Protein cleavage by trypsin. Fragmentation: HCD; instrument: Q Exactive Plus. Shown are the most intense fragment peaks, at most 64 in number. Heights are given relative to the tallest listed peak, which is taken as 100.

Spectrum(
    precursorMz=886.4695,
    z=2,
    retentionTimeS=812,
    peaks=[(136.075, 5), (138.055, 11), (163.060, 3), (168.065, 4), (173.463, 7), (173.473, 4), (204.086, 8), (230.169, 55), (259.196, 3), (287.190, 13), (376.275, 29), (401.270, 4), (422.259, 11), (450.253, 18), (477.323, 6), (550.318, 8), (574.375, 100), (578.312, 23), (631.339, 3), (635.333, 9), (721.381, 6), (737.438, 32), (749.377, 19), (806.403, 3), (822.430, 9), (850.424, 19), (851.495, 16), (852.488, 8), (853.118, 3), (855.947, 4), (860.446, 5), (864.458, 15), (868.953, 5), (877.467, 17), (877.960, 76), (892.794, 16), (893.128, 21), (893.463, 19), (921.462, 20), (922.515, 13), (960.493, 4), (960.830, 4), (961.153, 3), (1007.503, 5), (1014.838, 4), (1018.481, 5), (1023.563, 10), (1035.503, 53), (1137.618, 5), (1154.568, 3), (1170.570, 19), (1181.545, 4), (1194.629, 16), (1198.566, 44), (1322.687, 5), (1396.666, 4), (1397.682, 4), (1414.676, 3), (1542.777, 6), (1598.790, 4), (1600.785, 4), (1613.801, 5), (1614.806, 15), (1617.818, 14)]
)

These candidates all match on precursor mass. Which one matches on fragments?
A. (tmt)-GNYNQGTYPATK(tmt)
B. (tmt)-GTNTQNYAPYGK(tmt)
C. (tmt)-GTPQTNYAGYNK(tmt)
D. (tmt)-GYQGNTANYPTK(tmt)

Candidate D. Match counts for b and y ions: 5 for A, 3 for B, 3 for C and 18 for D.

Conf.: 99%
Fragment assignments: 574.375 y3, 877.960 parent-NH3^2+, 230.169 intact tag, 1035.503 b8, 1198.566 b9, 737.438 y4, 376.275 y1, 578.312 b3, 921.462 b7, 850.424 b6, 749.377 b5, 1170.570 a9, 893.463 a7, 450.253 b2, 877.467 parent-H2O^2+, 1194.629 y9, 922.515 y6, 287.190 b1, 422.259 a2, 1023.563 y7, 635.333 b4, 822.430 a6, 550.318 a3, 721.381 a5, 477.323 y2, 1322.687 y10, 1018.481 b8-NH3, 1007.503 a8, 136.075 Y immonium, 1396.666 b11, 1181.545 b9-NH3, 259.196 a1